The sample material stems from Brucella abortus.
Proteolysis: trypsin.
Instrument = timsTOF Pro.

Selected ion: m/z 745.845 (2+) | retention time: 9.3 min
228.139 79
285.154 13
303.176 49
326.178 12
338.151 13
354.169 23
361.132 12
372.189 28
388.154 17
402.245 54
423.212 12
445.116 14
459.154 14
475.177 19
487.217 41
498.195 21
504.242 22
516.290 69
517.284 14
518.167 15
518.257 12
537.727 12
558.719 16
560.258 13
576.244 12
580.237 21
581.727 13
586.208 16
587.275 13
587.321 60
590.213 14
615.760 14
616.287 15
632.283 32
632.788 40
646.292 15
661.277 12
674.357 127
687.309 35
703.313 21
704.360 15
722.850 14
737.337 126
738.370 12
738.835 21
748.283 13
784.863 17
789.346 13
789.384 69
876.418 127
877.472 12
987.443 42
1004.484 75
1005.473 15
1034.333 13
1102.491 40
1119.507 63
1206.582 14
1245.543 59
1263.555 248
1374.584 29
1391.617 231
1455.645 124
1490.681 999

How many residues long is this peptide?
Number of residues: 14.

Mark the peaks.
285.154 -> b3 | 303.176 -> y2 | 372.189 -> b4 | 402.245 -> y3 | 487.217 -> b5 | 516.290 -> y4 | 560.258 -> y10(2+) | 587.321 -> y5 | 632.283 -> y12(2+) | 632.788 -> y12(2+) iso1 | 674.357 -> y6 | 687.309 -> y13-18(2+) | 737.337 -> precursor-17(2+) | 789.384 -> y7 | 876.418 -> y8 | 987.443 -> y9-17 | 1004.484 -> y9 | 1102.491 -> y10-17 | 1119.507 -> y10 | 1245.543 -> y12-18 | 1263.555 -> y12 | 1374.584 -> y13-17 | 1391.617 -> y13 | 1490.681 -> precursor

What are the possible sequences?
VQGSDQSDSANVQR
Est. probability: 0.99

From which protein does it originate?
UDP-N-acetylmuramate--L-alanine ligase (murC, Q57C79), residues 34 to 47.